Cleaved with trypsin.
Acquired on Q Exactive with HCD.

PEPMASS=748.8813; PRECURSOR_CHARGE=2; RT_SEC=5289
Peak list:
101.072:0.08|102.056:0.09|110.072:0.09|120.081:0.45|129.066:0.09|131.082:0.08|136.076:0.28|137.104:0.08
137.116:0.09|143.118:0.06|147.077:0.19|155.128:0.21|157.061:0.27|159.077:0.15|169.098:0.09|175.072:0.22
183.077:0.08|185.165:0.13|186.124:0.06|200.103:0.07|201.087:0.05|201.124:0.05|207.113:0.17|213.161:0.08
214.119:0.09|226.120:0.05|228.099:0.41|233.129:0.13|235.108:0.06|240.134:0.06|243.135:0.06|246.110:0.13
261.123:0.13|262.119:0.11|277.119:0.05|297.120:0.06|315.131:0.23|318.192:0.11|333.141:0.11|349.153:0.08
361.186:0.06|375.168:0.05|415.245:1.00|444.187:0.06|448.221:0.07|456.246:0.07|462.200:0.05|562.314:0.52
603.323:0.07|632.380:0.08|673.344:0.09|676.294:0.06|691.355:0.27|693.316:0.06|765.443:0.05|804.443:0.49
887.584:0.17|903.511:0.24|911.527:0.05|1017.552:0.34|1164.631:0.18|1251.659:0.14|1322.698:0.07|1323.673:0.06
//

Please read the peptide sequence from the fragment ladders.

Charge 2+ and m/z 748.8813 put the neutral mass of the precursor at 1495.748 Da.

In the y series, reading runs from the C-terminus and begins at water plus a proton (19.018):
y1 155.128: +136.110 = K(+8.01)
y2 318.192: +163.064 = Y
y3 415.245: +97.053 = P
y4 562.314: +147.069 = F
y5 691.355: +129.041 = E
y6 804.443: +113.088 = L/I
y7 903.511: +99.068 = V
y8 1017.552: +114.041 = N
y9 1164.631: +147.079 = F
y10 1251.659: +87.028 = S
y11 1322.698: +71.039 = A
Last y ion to whole peptide (MH+): 174.06 = a gap consistent with A + C, or S + S

The b series goes from the N-terminus, and its starting value is a proton (1.007):
b2 175.072: +174.065 = a gap consistent with A + C, or S + S
b3 246.110: +71.038 = A
b4 333.141: +87.031 = S
b(n) 693.316: +360.175 = a stretch of undetermined residues

Combined: <gap 174.065>ASFNVLEFPYK[+8.0142]. These steps give only the mass of each gap. L stands for leucine or isoleucine, which have the same mass.

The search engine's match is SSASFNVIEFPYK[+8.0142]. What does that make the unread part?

- SS: calculated 174.064, observed 174.065
Peptide mass: 1495.744 Da (calculated).

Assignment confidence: 99%
Annotated peaks: 415.245 -> y3, 562.314 -> y4, 804.443 -> y6, 120.081 -> immonium F, 228.099 -> b3-H2O, 1017.552 -> y8, 136.076 -> immonium Y, 157.061 -> b2-H2O, 691.355 -> y5, 903.511 -> y7, 315.131 -> b4-H2O, 175.072 -> b2, 155.128 -> y1, 147.077 -> a2, 1164.631 -> y9, 207.113 -> internal-SF-CO, 159.077 -> internal-SA, 1251.659 -> y10, 246.110 -> b3, 185.165 -> internal-VI-CO, 261.123 -> internal-PY, 233.129 -> internal-PY-CO, 333.141 -> b4, 318.192 -> y2, 262.119 -> internal-FN, 214.119 -> internal-NV, 137.116 -> y1-H2O, 102.056 -> immonium E, 673.344 -> y5-H2O, 349.153 -> internal-SFN, 213.161 -> internal-VI, 131.082 -> internal-SA-CO, 456.246 -> internal-NVIE, 1322.698 -> y11, 448.221 -> internal-SFNV, 235.108 -> internal-SF, 693.316 -> b7, 186.124 -> internal-NV-CO, 676.294 -> b7-NH3, 243.135 -> internal-IE, 462.200 -> b5-H2O, 277.119 -> internal-EF